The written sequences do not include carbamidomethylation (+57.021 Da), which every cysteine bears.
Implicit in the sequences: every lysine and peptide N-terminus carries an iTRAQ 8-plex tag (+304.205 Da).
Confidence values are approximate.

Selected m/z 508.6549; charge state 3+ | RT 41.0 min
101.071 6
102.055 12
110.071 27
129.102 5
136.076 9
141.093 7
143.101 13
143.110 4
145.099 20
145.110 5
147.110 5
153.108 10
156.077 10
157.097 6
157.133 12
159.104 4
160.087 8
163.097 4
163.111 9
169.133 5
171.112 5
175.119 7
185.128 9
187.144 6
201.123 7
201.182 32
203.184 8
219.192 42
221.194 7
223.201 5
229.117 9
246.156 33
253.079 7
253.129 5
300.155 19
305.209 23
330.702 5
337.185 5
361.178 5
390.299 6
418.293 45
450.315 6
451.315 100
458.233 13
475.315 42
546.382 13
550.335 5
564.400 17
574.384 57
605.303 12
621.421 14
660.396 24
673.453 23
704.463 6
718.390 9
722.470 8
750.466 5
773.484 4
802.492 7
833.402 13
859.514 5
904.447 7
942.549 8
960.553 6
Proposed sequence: IGVVEGTIK [99%]
Modified residues: only the fixed ones; Molecular formula: C55[13C]14H122N16[15N]2O19; Precursor mass error: -7.6 ppm; Intensity explained: 43%; Backbone bonds with an ion: 8 of 8; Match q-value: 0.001; Cleavage: one end was not made by the enzyme; Order not fixed by the main ion series: none
Labelled peaks: 102.055 [immonium E], 305.209 [tag ion], 390.299 [a1], 418.293 [b1], 451.315 [y1], 475.315 [b2], 546.382 [a3], 564.400 [y2], 574.384 [b3], 673.453 [b4], 704.463 [y4-H2O], 722.470 [y4], 802.492 [b5], 859.514 [b6], 942.549 [b7-H2O], 960.553 [b7]

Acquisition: The sample comes from Penaeus vannamei. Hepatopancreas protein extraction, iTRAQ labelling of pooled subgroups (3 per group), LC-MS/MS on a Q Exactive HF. Sample conditions: material: hepatopancreas; treatment: white spot syndrome virus infection; time: 12 h post infection. Enzyme used for proteolysis: trypsin. The instrument in this experiment was Q Exactive HF.